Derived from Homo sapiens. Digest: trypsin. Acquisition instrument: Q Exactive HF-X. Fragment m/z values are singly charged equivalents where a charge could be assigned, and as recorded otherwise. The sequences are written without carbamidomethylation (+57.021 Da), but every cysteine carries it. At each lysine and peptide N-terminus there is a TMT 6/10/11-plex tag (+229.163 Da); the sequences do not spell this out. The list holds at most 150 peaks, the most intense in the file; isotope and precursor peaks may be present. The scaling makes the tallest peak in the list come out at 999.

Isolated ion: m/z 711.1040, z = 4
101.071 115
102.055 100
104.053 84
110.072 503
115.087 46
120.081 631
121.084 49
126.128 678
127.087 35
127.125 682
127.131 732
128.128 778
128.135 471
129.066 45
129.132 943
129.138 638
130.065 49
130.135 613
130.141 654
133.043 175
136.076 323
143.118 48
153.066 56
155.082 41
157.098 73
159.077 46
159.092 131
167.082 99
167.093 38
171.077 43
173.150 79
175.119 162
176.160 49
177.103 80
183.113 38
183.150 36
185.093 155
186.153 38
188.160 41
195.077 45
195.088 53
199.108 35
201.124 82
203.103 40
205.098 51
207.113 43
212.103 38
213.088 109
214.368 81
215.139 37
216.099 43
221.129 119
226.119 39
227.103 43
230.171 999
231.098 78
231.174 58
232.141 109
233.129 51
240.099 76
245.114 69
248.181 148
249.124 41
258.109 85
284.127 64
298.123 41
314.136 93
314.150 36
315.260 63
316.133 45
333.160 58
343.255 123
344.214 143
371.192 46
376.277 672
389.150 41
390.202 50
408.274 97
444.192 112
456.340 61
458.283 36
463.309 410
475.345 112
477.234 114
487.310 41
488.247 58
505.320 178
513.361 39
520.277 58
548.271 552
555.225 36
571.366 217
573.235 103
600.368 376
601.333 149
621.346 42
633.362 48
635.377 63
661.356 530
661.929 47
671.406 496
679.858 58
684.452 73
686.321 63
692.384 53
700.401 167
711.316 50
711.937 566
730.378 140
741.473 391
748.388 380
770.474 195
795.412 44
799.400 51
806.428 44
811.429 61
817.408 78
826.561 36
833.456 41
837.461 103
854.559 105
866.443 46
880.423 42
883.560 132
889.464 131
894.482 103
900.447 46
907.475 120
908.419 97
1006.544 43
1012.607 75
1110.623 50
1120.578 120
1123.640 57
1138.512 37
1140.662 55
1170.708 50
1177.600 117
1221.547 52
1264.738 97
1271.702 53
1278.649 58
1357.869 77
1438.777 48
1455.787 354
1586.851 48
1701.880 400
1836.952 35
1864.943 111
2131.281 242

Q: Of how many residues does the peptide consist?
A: A total of 21 residues.

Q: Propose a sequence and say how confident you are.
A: CSALSCTETFPSMQELVAHSK, 99%

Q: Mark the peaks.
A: 230.171 tag ion, 129.132 reporter, 128.128 reporter, 127.131 reporter, 127.125 reporter, 126.128 reporter, 376.277 y1+, 130.141 reporter, 129.138 reporter, 120.081 imm. F, 130.135 reporter, 548.271 b3+, 661.356 b4+, 110.072 imm. H, 671.406 y4+, 128.135 reporter, 463.309 y2+, 748.388 b5+, 600.368 y3+, 1455.787 y11+, 770.474 y5+, 133.043 imm. C(cam), 185.093 internal PS, 730.378 b5-H2O+, 883.560 y6+, 221.129 internal TF-CO, 101.071 imm. Q, 477.234 b2+, 444.192 internal PSMQ, 213.088 internal TE-H2O, 573.235 internal PSMQE, 102.055 imm. E, 167.082 internal PS-H2O, 908.419 b6+, 258.109 internal QE, 104.053 imm. M, 201.124 internal LS, 231.098 internal TE, 240.099 internal QE-H2O, 1012.607 y7+, 157.098 internal PS-CO, 686.321 internal PSMQEL, 231.174 tag ion M+1, 520.277 a3+, 1123.640 y8-NH3+, 1140.662 y8+, 1271.702 y9+, 1221.547 b9-H2O+, 390.202 b1+, 121.084 imm. F M+1, 633.362 a4+, 159.077 internal SA, 371.192 internal QEL, 316.133 internal PSM, 880.423 a6+, 249.124 internal TF, 298.123 internal PSM-H2O, 389.150 internal MQE, 203.103 internal TE-CO, 183.113 internal LS-H2O, 1138.512 b8+

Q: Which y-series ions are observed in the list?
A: y1, y2, y3, y4, y5, y6, y7, y8, y9 and y11.

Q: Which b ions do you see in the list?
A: b1, b2, b3, b4, b5, b6 and b8.

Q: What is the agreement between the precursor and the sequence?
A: The m/z calculates to 711.1051, so the error is -1.5 ppm.

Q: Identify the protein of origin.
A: Zinc finger protein 414 (ZNF414, Q96IQ9), residues 147 to 167.